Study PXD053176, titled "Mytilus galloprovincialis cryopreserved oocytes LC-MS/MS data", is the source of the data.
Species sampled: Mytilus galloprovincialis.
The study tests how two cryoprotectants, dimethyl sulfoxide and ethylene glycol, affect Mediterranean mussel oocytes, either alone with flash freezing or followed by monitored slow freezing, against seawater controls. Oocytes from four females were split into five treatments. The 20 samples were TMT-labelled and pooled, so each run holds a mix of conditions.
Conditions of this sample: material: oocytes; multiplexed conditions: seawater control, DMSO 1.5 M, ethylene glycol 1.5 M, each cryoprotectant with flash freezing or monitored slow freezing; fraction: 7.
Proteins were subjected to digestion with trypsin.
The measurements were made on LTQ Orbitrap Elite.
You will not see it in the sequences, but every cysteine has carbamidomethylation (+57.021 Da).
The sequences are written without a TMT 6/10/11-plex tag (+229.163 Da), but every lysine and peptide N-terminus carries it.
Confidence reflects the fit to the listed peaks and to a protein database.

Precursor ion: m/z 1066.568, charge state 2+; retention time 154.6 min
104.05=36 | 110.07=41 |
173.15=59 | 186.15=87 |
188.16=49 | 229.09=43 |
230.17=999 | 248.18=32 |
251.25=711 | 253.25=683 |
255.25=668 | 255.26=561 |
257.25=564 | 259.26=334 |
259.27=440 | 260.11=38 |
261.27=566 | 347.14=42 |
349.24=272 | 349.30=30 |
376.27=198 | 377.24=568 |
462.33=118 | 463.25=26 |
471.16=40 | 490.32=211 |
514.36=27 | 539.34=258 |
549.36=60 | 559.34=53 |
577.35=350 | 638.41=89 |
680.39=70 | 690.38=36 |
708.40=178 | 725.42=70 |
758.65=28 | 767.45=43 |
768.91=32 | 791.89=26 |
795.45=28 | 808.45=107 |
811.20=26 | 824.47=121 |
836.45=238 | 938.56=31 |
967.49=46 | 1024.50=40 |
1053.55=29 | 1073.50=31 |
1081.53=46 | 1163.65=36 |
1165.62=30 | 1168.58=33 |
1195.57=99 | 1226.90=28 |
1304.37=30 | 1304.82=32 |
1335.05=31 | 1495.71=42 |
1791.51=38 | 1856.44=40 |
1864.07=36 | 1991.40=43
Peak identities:
376.27,y1 +K
539.34,y2 +Y
638.41,y3 +V
767.45,y4 +E
824.47,y5 +G
1165.62,y9
377.24,b1 +F
490.32,b2 +I
577.35,b3 +S
708.40,b4 +M
836.45,b5 +Q
967.49,b6 +M
1024.50,b7 +G
1081.53,b8 +G
1195.57,b9 +N
559.34,b3-H2O
690.38,b4-H2O
349.24,a1
462.33,a2
549.36,a3
680.39,a4
808.45,a5
1053.55,a8
229.09,GGN internal
347.14,SMQ internal
104.05,imm. M
230.17,cleaved tag
Match: FISMQMGGNLGEVYK
Certainty: confident
PTMs: only the fixed ones; Formula: C90[13C]8H156N20[15N]2O26S2; Theoretical neutral mass: 2131.1212 Da; Cleavages seen: 14 of 14; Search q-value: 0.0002; Observed mass: 2131.121 Da